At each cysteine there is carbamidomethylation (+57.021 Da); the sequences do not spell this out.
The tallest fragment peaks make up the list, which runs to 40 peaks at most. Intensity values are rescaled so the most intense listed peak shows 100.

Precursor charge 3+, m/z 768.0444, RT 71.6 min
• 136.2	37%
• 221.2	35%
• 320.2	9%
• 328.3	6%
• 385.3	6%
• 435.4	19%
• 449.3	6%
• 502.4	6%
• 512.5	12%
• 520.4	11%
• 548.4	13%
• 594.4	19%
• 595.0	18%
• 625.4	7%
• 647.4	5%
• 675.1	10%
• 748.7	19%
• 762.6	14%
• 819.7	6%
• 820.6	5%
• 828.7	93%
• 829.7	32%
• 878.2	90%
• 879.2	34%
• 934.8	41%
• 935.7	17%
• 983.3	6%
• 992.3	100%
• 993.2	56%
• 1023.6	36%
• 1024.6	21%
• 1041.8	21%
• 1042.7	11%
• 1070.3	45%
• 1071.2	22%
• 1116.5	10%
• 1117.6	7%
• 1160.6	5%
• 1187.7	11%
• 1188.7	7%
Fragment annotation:
y_5	625.4
y_9	1023.6
y_10	1160.6
y_12++	675.1
y_13++	748.7
y_14++	828.7
y_15++	878.2
y_16++	934.8
y_17++	992.3
y_18++	1041.8
y_19++	1070.3
b_2	221.2
b_3	320.2
b_4	435.4
b_5	548.4
b_6	647.4
y_14-H2O++	819.7
y_17-H2O++	983.3
a_5	520.4
y_4 or y_9++	512.5
imm. Y	136.2
y_9 13C	1024.6
Candidates: {"YGVDLVCFTSHPTTVIYSSR": 0.99}
Monoisotopic mass: 2301.1100 Da; Precursor mass error: +0.6 ppm; Share of listed intensity explained: 69%; Observed mass: 2301.111 Da; Order not fixed by the main ion series: T9-S10, P12-V15, I16-R20

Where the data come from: Sample origin: Arabidopsis thaliana. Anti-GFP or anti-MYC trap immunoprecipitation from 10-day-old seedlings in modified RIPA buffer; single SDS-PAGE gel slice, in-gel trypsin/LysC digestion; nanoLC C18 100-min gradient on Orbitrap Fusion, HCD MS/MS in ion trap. The sample: material: seedlings; time: 10 days old. Digestion of the proteins employed trypsin. Mass spectrometer used: Orbitrap Fusion. Expect fragment mass errors of up to 0.5 m/z.